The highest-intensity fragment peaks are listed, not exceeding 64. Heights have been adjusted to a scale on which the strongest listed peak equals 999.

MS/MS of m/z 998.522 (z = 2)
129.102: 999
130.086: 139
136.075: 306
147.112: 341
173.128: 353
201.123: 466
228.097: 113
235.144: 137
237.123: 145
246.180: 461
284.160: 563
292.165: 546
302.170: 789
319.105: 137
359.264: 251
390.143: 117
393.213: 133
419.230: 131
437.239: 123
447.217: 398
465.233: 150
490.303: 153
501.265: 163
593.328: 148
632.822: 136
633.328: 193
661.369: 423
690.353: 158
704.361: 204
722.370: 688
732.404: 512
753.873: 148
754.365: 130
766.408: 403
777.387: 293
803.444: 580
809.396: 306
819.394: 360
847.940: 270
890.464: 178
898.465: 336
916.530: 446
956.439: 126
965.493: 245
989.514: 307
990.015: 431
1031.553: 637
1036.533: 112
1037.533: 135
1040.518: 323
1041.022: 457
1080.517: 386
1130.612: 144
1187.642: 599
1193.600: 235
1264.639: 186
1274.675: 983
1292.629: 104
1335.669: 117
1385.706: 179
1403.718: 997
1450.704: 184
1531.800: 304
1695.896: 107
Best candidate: SLTYKESGVDIAAGNMLVK (confidence 99%)
Bond coverage: 16 of 18
Organism: Homo sapiens
Stretches of unproven order: S1-L2, G14-N15
Peak assignments:
- 129.102: y1-18
- 1403.718: y14
- 1274.675: y13
- 302.170: b3
- 722.370: b6
- 1031.553: y10
- 1187.642: y12
- 803.444: y8
- 284.160: b3-18
- 292.165: int. YK
- 732.404: y7
- 201.123: b2
- 246.180: y2
- 916.530: y9
- 990.015: prec-17^2
- 661.369: y6
- 766.408: y15^2
- 1080.517: b10
- 819.394: b16^2
- 173.128: a2
- 147.112: y1
- 898.465: y17^2
- 989.514: prec-18^2
- 809.396: b7
- 136.075: imm. Y
- 1531.800: y15
- 847.940: y16^2
- 359.264: y3
- 965.493: b9
- 1193.600: b11
- 704.361: b6-18
- 633.328: b12^2 isotope
- 1264.639: b12
- 1385.706: y14-18
- 490.303: y4
- 465.233: b4
- 593.328: b5
- 753.873: b15^2
- 1130.612: y11
- 130.086: y1-17
- 632.822: b12^2
- 393.213: int. TYK
- 437.239: a4
- 1335.669: b13

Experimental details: The sample was prepared from Homo sapiens. Sample details: extract: whole proteome; method: triplex SILAC (light/medium/heavy), basic reversed-phase fractionation, Q Exactive; silac mix: light lenalidomide 1 uM, medium lenalidomide 10 uM, heavy DMSO; fraction: 09. Protease: trypsin. Fragmentation was carried out by HCD.